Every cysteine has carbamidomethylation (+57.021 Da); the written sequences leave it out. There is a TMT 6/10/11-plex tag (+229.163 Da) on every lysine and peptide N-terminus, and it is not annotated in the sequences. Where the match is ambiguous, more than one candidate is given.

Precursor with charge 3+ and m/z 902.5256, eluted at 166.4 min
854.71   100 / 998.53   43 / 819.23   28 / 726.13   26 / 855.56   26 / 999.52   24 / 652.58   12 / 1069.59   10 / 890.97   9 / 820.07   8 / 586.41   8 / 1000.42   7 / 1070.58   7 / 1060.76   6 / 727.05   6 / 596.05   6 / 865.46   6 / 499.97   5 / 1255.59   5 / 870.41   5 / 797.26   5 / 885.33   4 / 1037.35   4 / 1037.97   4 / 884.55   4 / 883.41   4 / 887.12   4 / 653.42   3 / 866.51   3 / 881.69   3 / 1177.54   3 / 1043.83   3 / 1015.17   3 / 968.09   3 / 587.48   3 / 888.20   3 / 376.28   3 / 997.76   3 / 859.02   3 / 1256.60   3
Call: KEDLVFIFWAPES(+27.99)APLK
Match probability: 0.85
Could also be: none close
Mass error: +3.7 ppm
Explained intensity: 70%
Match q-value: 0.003
Observed mass: 2704.555 Da
Residues the ladder does not order: K1-L4, V5-F6, P11-A14, P15-L16
Annotation:
m/z 376.28: y1
m/z 499.97: y7++
m/z 586.41: y3
m/z 596.05: b6++
m/z 652.58: b7++
m/z 726.13: b8++
m/z 819.23: b9++
m/z 854.71: b10++
m/z 881.69: y13++
m/z 883.41: y6-H2O
m/z 884.55: y6-NH3
m/z 998.53: y7
m/z 999.52: y7 M+1
m/z 1069.59: y8
m/z 1070.58: y8 M+1
m/z 1255.59: y9
m/z 1256.60: y9 M+1

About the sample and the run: Origin (species): Homo sapiens. Sample conditions: strain: OCI-AML3; material: cells. The digesting enzyme was trypsin. Fragmentation method: CID. Expect fragment mass errors of up to 0.5 m/z.